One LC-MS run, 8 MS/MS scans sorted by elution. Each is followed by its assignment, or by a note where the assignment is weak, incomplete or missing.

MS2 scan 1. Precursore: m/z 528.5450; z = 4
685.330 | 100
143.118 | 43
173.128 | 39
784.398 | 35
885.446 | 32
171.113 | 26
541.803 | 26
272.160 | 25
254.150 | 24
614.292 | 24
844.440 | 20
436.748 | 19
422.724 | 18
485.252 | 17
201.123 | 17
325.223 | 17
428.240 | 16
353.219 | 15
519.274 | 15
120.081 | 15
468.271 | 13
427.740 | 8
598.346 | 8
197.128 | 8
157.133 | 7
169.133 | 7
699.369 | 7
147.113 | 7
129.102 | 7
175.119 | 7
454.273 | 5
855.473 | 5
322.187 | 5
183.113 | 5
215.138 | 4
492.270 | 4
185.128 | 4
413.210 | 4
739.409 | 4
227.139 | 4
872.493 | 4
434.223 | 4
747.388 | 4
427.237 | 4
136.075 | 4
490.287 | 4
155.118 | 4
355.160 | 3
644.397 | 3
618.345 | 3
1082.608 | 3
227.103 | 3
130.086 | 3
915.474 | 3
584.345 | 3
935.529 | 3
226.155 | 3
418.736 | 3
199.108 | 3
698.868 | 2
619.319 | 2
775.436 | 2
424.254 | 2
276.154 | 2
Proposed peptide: KRDEPLPVFIAPEQTLEK picked at isotope +1 [0.99]
Marked peaks:
* 147.113 = y1
* 276.154 = y2
* 490.287 = y4
* 618.345 = y5
* 747.388 = y6
* 844.440 = y7
* 422.724 = y7²⁺
* 915.474 = y8
* 739.409 = b6
* 418.736 = b7²⁺
* 935.529 = b8
* 468.271 = b8²⁺
* 1082.608 = b9
* 541.803 = b9²⁺
* 598.346 = b10²⁺
* 129.102 = y1-H2O
* 130.086 = y1-NH3
* 120.081 = imm. F

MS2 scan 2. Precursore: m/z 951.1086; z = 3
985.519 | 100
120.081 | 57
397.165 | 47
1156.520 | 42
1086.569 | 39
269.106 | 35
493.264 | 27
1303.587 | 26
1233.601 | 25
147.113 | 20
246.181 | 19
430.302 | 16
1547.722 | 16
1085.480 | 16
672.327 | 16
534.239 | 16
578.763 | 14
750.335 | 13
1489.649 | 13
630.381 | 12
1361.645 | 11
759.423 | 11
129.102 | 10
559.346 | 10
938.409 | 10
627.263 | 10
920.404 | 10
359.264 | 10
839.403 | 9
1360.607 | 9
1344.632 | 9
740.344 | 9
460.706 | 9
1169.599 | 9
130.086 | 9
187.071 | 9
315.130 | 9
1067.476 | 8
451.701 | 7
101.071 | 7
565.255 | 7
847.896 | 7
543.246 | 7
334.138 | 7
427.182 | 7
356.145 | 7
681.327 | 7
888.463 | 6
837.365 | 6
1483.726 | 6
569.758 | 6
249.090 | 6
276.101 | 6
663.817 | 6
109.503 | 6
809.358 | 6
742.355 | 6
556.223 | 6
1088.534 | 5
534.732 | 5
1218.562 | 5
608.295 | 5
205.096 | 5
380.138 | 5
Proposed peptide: MHQPAGGASTFAFGEQM(+15.99)TPEEAEALVK picked at isotope +1 [0.99]
Marked peaks:
* 147.113 = y1
* 246.181 = y2
* 359.264 = y3
* 430.302 = y4
* 559.346 = y5
* 630.381 = y6
* 759.423 = y7
* 888.463 = y8
* 985.519 = y9
* 493.264 = y9²⁺
* 1086.569 = y10
* 1233.601 = y11
* 681.327 = y12²⁺
* 1547.722 = y14
* 847.896 = y15²⁺
* 269.106 = b2
* 397.165 = b3
* 565.255 = b5
* 750.335 = b8
* 837.365 = b9
* 938.409 = b10
* 1085.480 = b11
* 543.246 = b11²⁺
* 1156.520 = b12
* 578.763 = b12²⁺
* 1303.587 = b13
* 1360.607 = b14
* 1489.649 = b15
* 809.358 = b16²⁺
* 129.102 = y1-H2O
* 130.086 = y1-NH3
* 1169.599 = y11-CH4SO
* 608.295 = y11-H2O²⁺
* 1344.632 = y12-NH3
* 672.327 = y12-H2O²⁺
* 1483.726 = y14-CH4SO
* 1218.562 = y24-H2O²⁺
* 380.138 = b3-NH3
* 920.404 = b10-H2O
* 460.706 = b10-H2O²⁺
* 1067.476 = b11-H2O
* 534.239 = b11-H2O²⁺
* 534.732 = b11-NH3²⁺
* 569.758 = b12-H2O²⁺
* 187.071 = int(GE)
* 205.096 = int(FG)
* 249.090 = int(M(+15.99)T)
* 276.101 = int(QM(+15.99))
* 315.130 = int(GEQ)
* 334.138 = int(FGE)
* 356.145 = int(PEE)
* 427.182 = int(PEEA)
* 556.223 = int(PEEAE)
* 627.263 = int(PEEAEA)
* 101.071 = imm. Q
* 120.081 = imm. F

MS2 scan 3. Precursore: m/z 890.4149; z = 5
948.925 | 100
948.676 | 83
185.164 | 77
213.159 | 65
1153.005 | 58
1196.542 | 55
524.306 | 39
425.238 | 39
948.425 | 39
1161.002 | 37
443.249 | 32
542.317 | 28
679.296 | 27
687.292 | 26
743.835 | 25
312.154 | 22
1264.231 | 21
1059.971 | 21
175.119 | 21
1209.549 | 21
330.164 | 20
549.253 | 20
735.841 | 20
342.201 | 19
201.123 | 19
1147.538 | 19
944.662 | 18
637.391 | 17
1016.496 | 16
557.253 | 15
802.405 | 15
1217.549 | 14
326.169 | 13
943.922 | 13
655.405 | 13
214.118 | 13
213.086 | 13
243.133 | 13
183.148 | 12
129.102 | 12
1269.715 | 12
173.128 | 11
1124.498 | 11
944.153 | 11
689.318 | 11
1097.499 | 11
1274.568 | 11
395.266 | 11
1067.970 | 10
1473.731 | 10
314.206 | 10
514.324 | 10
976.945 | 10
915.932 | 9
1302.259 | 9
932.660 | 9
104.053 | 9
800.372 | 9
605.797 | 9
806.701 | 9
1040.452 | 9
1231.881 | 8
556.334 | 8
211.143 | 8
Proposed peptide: VLETVLPPRPSSQ(+0.98)M(+15.99)TDMELGEC(+57.02)EETTLHDVNIEDEMKR picked at isotope +2 [0.40]; or VLETVLPPRPSSQM(+15.99)TDMELGEC(+57.02)EETTLHDVNIEDEMKR picked at isotope +3 [0.25]; or VLETVLPPRPSSQMTDM(+15.99)ELGEC(+57.02)EETTLHDVNIEDEMKR picked at isotope +3 [0.20]
Marked peaks, taking the likeliest candidate:
* 175.119 = y1
* 1059.971 = y17²⁺
* 1124.498 = y18²⁺
* 1153.005 = y19²⁺
* 1209.549 = y20²⁺
* 806.701 = y20³⁺
* 1302.259 = y33³⁺
* 213.159 = b2
* 342.201 = b3
* 443.249 = b4
* 542.317 = b5
* 655.405 = b6
* 425.238 = b4-H2O
* 524.306 = b5-H2O
* 637.391 = b6-H2O
* 185.164 = a2
* 314.206 = a3
* 514.324 = a5
* 312.154 = int(ETV-H2O)
* 330.164 = int(ETV)
* 104.053 = imm. M

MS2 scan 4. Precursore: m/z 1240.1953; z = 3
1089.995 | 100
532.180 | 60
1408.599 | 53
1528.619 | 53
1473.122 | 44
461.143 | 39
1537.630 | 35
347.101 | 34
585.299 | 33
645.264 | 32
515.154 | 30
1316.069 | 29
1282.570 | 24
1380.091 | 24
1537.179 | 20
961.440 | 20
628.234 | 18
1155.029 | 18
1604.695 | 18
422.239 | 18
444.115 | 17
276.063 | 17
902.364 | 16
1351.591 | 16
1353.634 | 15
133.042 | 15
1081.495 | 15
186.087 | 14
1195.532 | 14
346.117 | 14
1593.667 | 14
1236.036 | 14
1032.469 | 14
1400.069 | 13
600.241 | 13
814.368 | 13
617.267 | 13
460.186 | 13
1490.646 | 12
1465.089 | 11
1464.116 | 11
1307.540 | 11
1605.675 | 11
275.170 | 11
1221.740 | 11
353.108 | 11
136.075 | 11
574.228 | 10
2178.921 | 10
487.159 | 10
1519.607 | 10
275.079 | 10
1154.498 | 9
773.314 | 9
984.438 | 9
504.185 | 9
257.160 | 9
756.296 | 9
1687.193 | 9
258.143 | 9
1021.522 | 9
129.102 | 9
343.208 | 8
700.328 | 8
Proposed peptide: ANC(+57.02)DAIQEGGAC(+57.02)YEPNTYVNHASYAFNDYFQK picked at isotope +1 [0.99]
Marked peaks:
* 275.170 = y2
* 422.239 = y3
* 585.299 = y4
* 700.328 = y5
* 814.368 = y6
* 961.440 = y7
* 1032.469 = y8
* 1195.532 = y9
* 1282.570 = y10
* 1490.646 = y12
* 1604.695 = y13
* 984.438 = y16²⁺
* 1089.995 = y18²⁺
* 1154.498 = y19²⁺
* 1236.036 = y20²⁺
* 1316.069 = y21²⁺
* 1351.591 = y22²⁺
* 1380.091 = y23²⁺
* 1408.599 = y24²⁺
* 1473.122 = y25²⁺
* 186.087 = b2
* 346.117 = b3
* 461.143 = b4
* 532.180 = b5
* 645.264 = b6
* 773.314 = b7
* 902.364 = b8
* 129.102 = y1-H2O
* 257.160 = y2-H2O
* 258.143 = y2-NH3
* 1081.495 = y18-NH3²⁺
* 1307.540 = y21-NH3²⁺
* 1400.069 = y24-NH3²⁺
* 1464.116 = y25-H2O²⁺
* 1528.619 = y26-NH3²⁺
* 444.115 = b4-NH3
* 515.154 = b5-NH3
* 628.234 = b6-NH3
* 756.296 = b7-NH3
* 504.185 = a5
* 617.267 = a6
* 275.079 = int(NC(+57.02))
* 276.063 = int(C(+57.02)D)
* 347.101 = int(C(+57.02)DA)
* 460.186 = int(C(+57.02)DAI)
* 133.042 = imm. C(cam)
* 136.075 = imm. Y

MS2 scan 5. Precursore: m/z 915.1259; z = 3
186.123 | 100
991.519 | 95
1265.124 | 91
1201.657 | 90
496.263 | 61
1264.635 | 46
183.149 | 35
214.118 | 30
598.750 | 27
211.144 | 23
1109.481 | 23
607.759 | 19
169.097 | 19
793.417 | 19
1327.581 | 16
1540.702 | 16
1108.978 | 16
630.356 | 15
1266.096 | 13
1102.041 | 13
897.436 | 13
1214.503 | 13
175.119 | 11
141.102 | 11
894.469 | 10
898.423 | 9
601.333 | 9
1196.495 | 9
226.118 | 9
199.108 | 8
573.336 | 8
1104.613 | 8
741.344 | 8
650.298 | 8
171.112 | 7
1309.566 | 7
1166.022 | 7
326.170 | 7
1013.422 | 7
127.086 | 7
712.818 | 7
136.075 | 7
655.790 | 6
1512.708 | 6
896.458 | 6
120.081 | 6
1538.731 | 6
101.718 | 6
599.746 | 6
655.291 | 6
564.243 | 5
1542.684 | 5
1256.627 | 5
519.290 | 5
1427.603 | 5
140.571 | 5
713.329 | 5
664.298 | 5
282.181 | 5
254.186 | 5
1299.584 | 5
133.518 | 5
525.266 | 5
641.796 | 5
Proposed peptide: NVPIDWRDDDNSLPLPTYGPSTLR picked at isotope +2 [0.90]
Marked peaks:
* 175.119 = y1
* 573.336 = y5
* 630.356 = y6
* 793.417 = y7
* 894.469 = y8
* 991.519 = y9
* 496.263 = y9²⁺
* 1104.613 = y10
* 1201.657 = y11
* 601.333 = y11²⁺
* 1102.041 = y19²⁺
* 214.118 = b2
* 1540.702 = b13
* 186.123 = a2
* 1512.708 = a13
* 171.112 = int(PT-CO)
* 183.149 = int(PI-CO)
* 199.108 = int(PT)
* 211.144 = int(PI)
* 326.170 = int(PID)
* 136.075 = imm. Y

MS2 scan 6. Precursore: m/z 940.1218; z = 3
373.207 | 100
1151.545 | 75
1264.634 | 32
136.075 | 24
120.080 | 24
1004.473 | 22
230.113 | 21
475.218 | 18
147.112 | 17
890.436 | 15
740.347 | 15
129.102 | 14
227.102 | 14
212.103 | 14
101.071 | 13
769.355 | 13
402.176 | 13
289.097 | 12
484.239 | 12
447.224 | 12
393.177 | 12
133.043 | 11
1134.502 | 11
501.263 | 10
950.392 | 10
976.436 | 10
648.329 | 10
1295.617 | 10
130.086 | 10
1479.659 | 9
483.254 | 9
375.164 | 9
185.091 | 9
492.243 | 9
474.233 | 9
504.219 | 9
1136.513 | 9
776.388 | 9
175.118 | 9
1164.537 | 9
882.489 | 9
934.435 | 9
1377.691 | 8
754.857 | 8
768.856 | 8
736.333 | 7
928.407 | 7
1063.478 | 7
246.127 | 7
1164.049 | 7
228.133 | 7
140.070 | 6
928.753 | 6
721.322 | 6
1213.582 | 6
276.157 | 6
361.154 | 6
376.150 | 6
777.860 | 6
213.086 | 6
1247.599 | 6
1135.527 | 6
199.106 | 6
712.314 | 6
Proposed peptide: QTYVFDKN(+0.98)GVC(+57.02)QLIFNNQFQPEK [0.98]
Marked peaks:
* 147.112 = y1
* 276.157 = y2
* 373.207 = y3
* 501.263 = y4
* 648.329 = y5
* 776.388 = y6
* 890.436 = y7
* 1004.473 = y8
* 1151.545 = y9
* 1264.634 = y10
* 1377.691 = y11
* 1164.049 = y19²⁺
* 1213.582 = y20²⁺
* 230.113 = b2
* 393.177 = b3
* 492.243 = b4
* 721.322 = b12²⁺
* 777.860 = b13²⁺
* 129.102 = y1-H2O
* 130.086 = y1-NH3
* 483.254 = y4-H2O
* 484.239 = y4-NH3
* 1134.502 = y9-NH3
* 1247.599 = y10-NH3
* 212.103 = b2-H2O
* 213.086 = b2-NH3
* 375.164 = b3-H2O
* 376.150 = b3-NH3
* 474.233 = b4-H2O
* 475.218 = b4-NH3
* 736.333 = b6-H2O
* 1135.527 = b10-H2O
* 1136.513 = b10-NH3
* 712.314 = b12-H2O²⁺
* 768.856 = b13-H2O²⁺
* 769.355 = b13-NH3²⁺
* 101.071 = a1
* 934.435 = precursor-NH3³⁺
* 199.106 = int(PE-CO)
* 227.102 = int(PE)
* 289.097 = int(C(+57.02)Q)
* 402.176 = int(C(+57.02)QL)
* 504.219 = int(FNNQ)
* 120.080 = imm. F
* 133.043 = imm. C(cam)
* 136.075 = imm. Y

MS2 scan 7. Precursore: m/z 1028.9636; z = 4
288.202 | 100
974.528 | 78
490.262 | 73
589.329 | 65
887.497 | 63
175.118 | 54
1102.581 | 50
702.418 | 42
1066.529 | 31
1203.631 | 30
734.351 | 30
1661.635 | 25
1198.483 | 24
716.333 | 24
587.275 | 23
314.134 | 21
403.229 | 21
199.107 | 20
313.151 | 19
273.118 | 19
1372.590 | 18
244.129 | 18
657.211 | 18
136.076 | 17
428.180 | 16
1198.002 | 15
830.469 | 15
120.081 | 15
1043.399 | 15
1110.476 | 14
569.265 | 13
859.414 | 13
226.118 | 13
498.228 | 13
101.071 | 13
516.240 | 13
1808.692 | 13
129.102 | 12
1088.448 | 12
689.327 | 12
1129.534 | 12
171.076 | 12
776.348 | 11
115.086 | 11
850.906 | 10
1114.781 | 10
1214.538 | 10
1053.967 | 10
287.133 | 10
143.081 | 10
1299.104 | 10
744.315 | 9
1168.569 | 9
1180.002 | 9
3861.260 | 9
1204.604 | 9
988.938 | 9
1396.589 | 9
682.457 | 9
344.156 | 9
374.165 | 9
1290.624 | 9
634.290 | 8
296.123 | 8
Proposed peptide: AATSGQAFPQAVFDHWEMMSSDPTDNSTQSGQIVSDIR picked at isotope +1 [0.75]; or AATSGQAFPQ(+0.98)AVFDHWEMMSSDPTDNSTQSGQIVSDIR [0.10]
Either deamidation, or the instrument picked a heavier isotope.
Marked peaks, taking the likeliest candidate:
* 175.118 = y1
* 288.202 = y2
* 403.229 = y3
* 490.262 = y4
* 589.329 = y5
* 702.418 = y6
* 830.469 = y7
* 887.497 = y8
* 974.528 = y9
* 1102.581 = y10
* 1203.631 = y11
* 859.414 = y16²⁺
* 143.081 = b2
* 244.129 = b3
* 516.240 = b6
* 587.275 = b7
* 734.351 = b8
* 1198.002 = b22²⁺
* 850.906 = y16-NH3²⁺
* 226.118 = b3-H2O
* 313.151 = b4-H2O
* 498.228 = b6-H2O
* 569.265 = b7-H2O
* 716.333 = b8-H2O
* 1088.448 = b20-NH3²⁺
* 115.086 = a2
* 199.107 = int(PT)
* 273.118 = int(SGQ)
* 296.123 = int(DPT-H2O)
* 314.134 = int(DPT)
* 344.156 = int(SGQA)
* 374.165 = int(TSGQ)
* 428.180 = int(PTDN)
* 101.071 = imm. Q
* 120.081 = imm. F

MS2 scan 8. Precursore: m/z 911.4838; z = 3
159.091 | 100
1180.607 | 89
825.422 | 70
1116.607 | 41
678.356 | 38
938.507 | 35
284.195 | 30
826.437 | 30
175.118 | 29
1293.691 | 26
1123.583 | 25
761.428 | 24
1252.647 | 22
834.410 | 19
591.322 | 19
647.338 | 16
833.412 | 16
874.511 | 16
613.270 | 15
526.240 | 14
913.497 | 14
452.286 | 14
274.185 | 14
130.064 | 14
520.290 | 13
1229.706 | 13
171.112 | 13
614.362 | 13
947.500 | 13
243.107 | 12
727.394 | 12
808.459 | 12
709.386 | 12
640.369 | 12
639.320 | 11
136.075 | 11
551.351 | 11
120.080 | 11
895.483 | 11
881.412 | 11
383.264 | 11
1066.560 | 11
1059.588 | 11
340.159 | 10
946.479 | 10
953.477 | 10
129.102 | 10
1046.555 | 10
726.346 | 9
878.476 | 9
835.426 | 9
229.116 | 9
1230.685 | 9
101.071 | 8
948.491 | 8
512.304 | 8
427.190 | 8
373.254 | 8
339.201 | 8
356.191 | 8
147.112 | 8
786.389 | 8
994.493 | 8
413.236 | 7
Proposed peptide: VAIVEQSVSPGGGAWLGGQLFSAM(+15.99)VVR picked at isotope +1 [0.99]
Marked peaks:
* 175.118 = y1
* 274.185 = y2
* 373.254 = y3
* 520.290 = y4
* 591.322 = y5
* 678.356 = y6
* 825.422 = y7
* 938.507 = y8
* 1066.560 = y9
* 1123.583 = y10
* 1180.607 = y11
* 1293.691 = y12
* 953.477 = y19²⁺
* 171.112 = b2
* 284.195 = b3
* 383.264 = b4
* 512.304 = b5
* 640.369 = b6
* 727.394 = b7
* 913.497 = b9
* 1252.647 = b14
* 614.362 = y6-CH4SO
* 761.428 = y7-CH4SO
* 874.511 = y8-CH4SO
* 1059.588 = y10-CH4SO
* 1116.607 = y11-CH4SO
* 994.493 = y20-NH3²⁺
* 709.386 = b7-H2O
* 808.459 = b8-H2O
* 895.483 = b9-H2O
* 229.116 = int(VE)
* 243.107 = int(GGQ)
* 340.159 = int(PGGGA)
* 356.191 = int(LGGQ)
* 413.236 = int(AIVE)
* 526.240 = int(PGGGAW)
* 101.071 = imm. Q
* 120.080 = imm. F
* 159.091 = imm. W

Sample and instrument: Source organism: Marchantia polymorpha. Thalli with rhizoids ground, urea/DTT extraction, chloroform-methanol precipitation, trypsin digest; pooled library SCX StageTip fractionation; EASY-nLC 1200 C18 nanoLC, Q Exactive Plus, data-dependent Top15 HCD. Sample details: run type: fraction series; material: thallus with rhizoids; pooled conditions: Tak-1, Tak-2, Mpfer-1, Mpmri-1; extract: strong cation exchange fractionation; fraction: SCX fraction 8. Digestion of the proteins employed trypsin. The fragmentation method was HCD, and the measurements were made on Q Exactive Plus.